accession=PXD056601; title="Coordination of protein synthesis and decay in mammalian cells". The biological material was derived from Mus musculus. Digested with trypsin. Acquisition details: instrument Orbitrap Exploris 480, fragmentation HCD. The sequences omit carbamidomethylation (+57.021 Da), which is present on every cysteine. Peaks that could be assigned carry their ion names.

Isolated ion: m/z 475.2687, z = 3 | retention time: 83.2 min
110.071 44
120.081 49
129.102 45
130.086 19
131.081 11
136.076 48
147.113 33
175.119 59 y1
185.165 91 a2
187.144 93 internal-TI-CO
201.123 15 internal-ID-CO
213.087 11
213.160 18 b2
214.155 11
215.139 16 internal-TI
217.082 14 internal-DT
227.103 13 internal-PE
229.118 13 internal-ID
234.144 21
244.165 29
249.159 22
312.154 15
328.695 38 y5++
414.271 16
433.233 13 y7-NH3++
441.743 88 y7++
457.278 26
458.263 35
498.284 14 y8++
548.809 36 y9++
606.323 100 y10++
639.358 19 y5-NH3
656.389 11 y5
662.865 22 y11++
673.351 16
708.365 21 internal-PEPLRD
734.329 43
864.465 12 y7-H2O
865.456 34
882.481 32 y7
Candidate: VIDTIPEPLRDR
Estimated probability: 99%
Other possibilities: none
PTMs: none; Elemental formula: C62H106N18O20; Theoretical neutral mass: 1422.7831 Da; Precursor error: +0.8 ppm; Cleavages seen: 7 of 11; From protein: Lon protease homolog, mitochondrial (Lonp1, Q8CGK3); Organism: Mus musculus; Neutral mass: 1422.784 Da; Residues whose order the peaks leave open: P6-E7, P8-D11